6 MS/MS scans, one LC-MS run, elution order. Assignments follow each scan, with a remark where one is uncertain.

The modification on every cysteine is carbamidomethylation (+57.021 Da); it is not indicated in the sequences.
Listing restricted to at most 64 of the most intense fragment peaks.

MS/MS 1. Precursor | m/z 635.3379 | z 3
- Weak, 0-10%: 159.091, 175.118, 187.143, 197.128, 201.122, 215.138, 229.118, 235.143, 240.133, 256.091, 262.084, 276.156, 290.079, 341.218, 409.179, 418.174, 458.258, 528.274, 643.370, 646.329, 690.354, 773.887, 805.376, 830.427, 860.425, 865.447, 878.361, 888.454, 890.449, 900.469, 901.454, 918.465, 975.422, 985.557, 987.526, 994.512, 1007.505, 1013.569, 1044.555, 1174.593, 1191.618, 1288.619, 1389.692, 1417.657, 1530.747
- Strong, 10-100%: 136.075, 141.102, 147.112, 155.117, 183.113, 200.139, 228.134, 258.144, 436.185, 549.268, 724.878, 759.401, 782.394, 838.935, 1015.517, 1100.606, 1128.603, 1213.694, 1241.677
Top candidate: NILN(+0.98)GTVFREPILCEK
Confidence: firm, 99%
Bond coverage: 11 of 15
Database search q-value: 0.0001
Taxon: Mytilus edulis
Observed mass: 1902.992 Da
Peak assignments: 200.139 = a(2), 838.935 = y(14)²⁺, 782.394 = y(13)²⁺, 436.185 = y(3), 724.878 = y(12)²⁺, 183.113 = int TV-H2O, 228.134 = b(2), 549.268 = y(4), 258.144 = y(2)-H2O, 759.401 = y(6), 147.112 = y(1), 276.156 = y(2), 1191.618 = y(9), 201.122 = int TV, 773.887 = y(13)-NH3²⁺, 262.084 = int CE-CO, 290.079 = int CE, 1044.555 = y(8), 229.118 = int LN(+0.98), 341.218 = b(3), 418.174 = y(3)-H2O, 830.427 = y(14)-NH3²⁺, 1174.593 = y(9)-NH3, 888.454 = y(7)

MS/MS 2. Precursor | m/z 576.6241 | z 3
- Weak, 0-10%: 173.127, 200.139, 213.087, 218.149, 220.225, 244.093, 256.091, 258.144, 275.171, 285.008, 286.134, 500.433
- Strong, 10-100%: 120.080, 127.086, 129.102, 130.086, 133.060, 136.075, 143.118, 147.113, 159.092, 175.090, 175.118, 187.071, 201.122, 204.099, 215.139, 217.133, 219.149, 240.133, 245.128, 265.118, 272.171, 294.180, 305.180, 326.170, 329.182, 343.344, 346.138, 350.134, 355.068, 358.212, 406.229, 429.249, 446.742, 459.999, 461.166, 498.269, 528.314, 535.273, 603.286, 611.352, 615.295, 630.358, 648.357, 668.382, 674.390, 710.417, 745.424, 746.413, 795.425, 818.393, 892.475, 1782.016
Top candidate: EYADSLGVPFLETSAK as its M+1 isotope
Confidence: firm, 99%
Bond coverage: 8 of 15
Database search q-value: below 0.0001
Taxon: Mytilus edulis
Observed mass: 1726.850 Da (M+1 peak)
Peak assignments: 120.080 = imm. F, 129.102 = y(1)-H2O, 892.475 = y(8), 795.425 = y(7), 648.357 = y(6), 217.133 = int PF-CO, 136.075 = imm. Y, 147.113 = y(1), 245.128 = int PF, 406.229 = y(4), 358.212 = int PFL, 446.742 = y(8)²⁺, 265.118 = a(2), 240.133 = int SLG-H2O, 130.086 = y(1)-NH3, 187.071 = int AD, 535.273 = y(5), 201.122 = y(2)-NH3, 350.134 = int YAD, 346.138 = b(3)-H2O, 305.180 = y(3), 461.166 = b(4)-H2O, 258.144 = int SLG, 218.149 = y(2), 200.139 = y(2)-H2O

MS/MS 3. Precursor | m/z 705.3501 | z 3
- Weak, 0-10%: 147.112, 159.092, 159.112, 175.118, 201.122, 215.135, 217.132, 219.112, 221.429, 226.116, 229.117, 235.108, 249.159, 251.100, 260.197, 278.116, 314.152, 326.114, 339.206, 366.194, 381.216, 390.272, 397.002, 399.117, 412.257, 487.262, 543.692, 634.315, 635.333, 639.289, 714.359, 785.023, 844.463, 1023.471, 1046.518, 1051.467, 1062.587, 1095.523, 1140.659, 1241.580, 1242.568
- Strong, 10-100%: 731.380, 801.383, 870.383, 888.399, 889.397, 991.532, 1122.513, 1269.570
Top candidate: DRDSVLDSYAFIPFSAGPR as its M+1 isotope
Confidence: firm, 99%
Bond coverage: 9 of 18
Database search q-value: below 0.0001
Observed mass: 2113.028 Da (M+1 peak)
Peak assignments: 731.380 = y(7), 801.383 = b(7), 1122.513 = b(10), 1269.570 = b(11), 889.397 = b(8) iso1, 991.532 = y(9), 888.399 = b(8), 870.383 = b(8)-H2O, 844.463 = y(8), 1241.580 = a(11), 201.122 = int LD-CO, 1062.587 = y(10), 1023.471 = a(9), 714.359 = y(13)²⁺, 175.118 = y(1), 487.262 = y(5), 251.100 = int SY, 366.194 = y(7)²⁺, 1051.467 = b(9), 229.117 = int LD, 219.112 = int AF, 226.116 = int AGP, 235.108 = int YA

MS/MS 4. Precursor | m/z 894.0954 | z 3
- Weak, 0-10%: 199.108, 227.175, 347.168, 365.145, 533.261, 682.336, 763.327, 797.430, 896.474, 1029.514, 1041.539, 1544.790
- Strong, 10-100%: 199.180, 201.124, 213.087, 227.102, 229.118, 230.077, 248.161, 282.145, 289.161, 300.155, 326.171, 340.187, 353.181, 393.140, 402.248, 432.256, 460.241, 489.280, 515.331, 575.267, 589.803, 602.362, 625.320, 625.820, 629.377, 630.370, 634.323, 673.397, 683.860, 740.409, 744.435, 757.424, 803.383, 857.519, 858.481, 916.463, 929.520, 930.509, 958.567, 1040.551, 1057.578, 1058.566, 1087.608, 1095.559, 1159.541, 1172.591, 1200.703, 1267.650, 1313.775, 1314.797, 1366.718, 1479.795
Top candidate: DNYVPEISFIDQNDIIEVDPDTK as its M+1 isotope
Confidence: good, 85%
Also possible: none of these [speculative, 15%]
Bond coverage: 7 of 22
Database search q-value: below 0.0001
Taxon: Mytilus edulis
Observed mass: 2679.264 Da (M+1 peak)
Peak assignments: 460.241 = y(4), 230.077 = b(2), 393.140 = b(3), 916.463 = y(8), 248.161 = y(2), 803.383 = y(7), 575.267 = y(5), 340.187 = int PEI, 326.171 = int VPE, 365.145 = a(3)

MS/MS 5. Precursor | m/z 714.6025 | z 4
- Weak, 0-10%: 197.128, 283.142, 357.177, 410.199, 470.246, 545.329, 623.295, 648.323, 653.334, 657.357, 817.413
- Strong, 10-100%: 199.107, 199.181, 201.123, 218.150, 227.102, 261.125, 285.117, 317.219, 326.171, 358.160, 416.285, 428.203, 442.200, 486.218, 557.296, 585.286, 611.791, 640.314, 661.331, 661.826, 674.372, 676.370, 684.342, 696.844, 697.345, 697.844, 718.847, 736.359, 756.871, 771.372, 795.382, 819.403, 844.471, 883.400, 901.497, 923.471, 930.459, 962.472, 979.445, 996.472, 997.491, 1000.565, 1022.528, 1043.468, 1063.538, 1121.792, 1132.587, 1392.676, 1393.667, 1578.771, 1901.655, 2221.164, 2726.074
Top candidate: no peptide assigned
Observed mass: 2854.381 Da

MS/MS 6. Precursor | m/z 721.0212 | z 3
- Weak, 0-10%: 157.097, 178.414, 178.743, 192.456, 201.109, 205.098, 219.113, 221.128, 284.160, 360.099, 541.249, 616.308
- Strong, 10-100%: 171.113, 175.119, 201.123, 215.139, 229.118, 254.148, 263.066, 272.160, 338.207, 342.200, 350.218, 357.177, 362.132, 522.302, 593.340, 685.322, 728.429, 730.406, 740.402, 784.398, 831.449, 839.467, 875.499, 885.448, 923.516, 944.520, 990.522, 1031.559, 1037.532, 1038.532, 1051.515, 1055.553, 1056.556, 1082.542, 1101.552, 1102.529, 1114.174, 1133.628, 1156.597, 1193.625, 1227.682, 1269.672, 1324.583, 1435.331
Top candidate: DLQFGVDQGVDM(+15.99)VFASFIR as its M+1 isotope
Confidence: good, 90%
Bond coverage: 7 of 18
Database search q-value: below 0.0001
Taxon: Mytilus edulis
Observed mass: 2160.042 Da (M+1 peak)
Peak assignments: 740.402 = y(6), 201.123 = a(2), 593.340 = y(5), 839.467 = y(7), 229.118 = b(2), 175.119 = y(1), 522.302 = y(4), 357.177 = b(3), 1193.625 = y(11)-CH4SO

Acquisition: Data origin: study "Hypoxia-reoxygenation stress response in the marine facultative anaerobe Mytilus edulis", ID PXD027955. organism=Mytilus edulis. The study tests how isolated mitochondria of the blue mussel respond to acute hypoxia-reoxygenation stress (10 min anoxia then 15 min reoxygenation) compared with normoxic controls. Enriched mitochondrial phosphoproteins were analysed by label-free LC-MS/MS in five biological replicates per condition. Sample details: material: digestive gland mitochondria; extract: phosphoprotein enrichment; treatment: normoxic control. Protein digestion was performed with trypsin. Instrument used: Q Exactive.